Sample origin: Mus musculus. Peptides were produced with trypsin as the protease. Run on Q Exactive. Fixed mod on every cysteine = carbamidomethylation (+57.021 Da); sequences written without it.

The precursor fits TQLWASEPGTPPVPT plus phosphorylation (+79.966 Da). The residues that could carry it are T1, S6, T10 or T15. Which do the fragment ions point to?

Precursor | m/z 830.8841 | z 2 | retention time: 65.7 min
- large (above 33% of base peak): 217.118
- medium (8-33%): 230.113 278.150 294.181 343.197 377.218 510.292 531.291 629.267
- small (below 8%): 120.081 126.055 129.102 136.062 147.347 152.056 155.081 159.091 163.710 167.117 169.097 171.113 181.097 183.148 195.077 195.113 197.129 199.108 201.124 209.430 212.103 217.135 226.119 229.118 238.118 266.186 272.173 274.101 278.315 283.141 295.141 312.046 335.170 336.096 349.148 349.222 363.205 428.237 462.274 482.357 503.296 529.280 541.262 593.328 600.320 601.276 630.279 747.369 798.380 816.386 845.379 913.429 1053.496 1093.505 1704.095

The modification sits at T10, so the peptide is TQLWASEPGT[+79.9663]PPVPT. The signal assigned to b7 at 816.386 and y8 at 845.379 is compatible with T10 and not with S6. A fit to y2 at 217.118 and y5 at 510.292 is obtained with T10 and not with T15. The assignment to T10 agrees with b2 at 230.113, b3 at 343.197 and y8 at 845.379, while the assignment to T1 does not.

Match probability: 99%
Peaks accounted for: 217.118 is y2, 510.292 is y5, 845.379 is y8, 230.113 is b2, 343.197 is b3, 529.280 is b4, 600.320 is b5, 816.386 is b7, 199.108 is y2-18, 593.328 is y6-98, 212.103 is b2-18, 798.380 is b7-18, 1053.496 is b10-98, 155.081 is int. PG, 167.117 is int. PP-28, 195.113 is int. PP, 197.129 is int. PV, 294.181 is int. PPV, 336.096 is int. PGT[+79.9663], 629.267 is int. PGT[+79.9663]PPV, 159.091 is immonium W